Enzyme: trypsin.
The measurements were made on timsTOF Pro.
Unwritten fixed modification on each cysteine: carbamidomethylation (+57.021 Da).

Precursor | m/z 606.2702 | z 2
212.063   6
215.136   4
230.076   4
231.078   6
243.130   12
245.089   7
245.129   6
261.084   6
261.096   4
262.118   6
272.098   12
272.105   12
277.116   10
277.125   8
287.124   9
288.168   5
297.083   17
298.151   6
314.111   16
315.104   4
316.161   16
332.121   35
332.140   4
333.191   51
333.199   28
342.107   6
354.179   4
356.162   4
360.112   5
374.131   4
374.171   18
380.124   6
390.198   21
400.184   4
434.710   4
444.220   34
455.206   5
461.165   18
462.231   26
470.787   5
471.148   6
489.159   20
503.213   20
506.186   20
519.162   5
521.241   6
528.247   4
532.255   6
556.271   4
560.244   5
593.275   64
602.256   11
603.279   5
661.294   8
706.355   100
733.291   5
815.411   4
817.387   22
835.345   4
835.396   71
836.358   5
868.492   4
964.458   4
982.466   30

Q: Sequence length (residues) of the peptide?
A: Its length is 9 residues.

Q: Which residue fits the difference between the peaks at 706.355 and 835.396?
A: Gap 129.041: glutamate (E), residue mass 129.043.

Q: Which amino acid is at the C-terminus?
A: The residue is lysine (K).

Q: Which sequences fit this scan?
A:
- DNFELMEWK [confident, 99%]

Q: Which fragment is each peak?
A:
| m/z | ion |
|---|---|
| 212.063 | b2-H2O |
| 230.076 | b2 |
| 245.129 | LM internal |
| 262.118 | NF internal |
| 277.116 | FE internal |
| 316.161 | y2-NH3 |
| 333.191 | y2 |
| 356.162 | ELM-H2O internal |
| 374.171 | ELM internal |
| 390.198 | FEL internal |
| 444.220 | y3-H2O |
| 462.231 | y3 |
| 489.159 | b4-NH3 |
| 503.213 | ELME internal |
| 506.186 | b4 |
| 521.241 | FELM internal |
| 593.275 | y4 |
| 706.355 | y5 |
| 817.387 | y6-H2O |
| 835.396 | y6 |
| 964.458 | y7-H2O |
| 982.466 | y7 |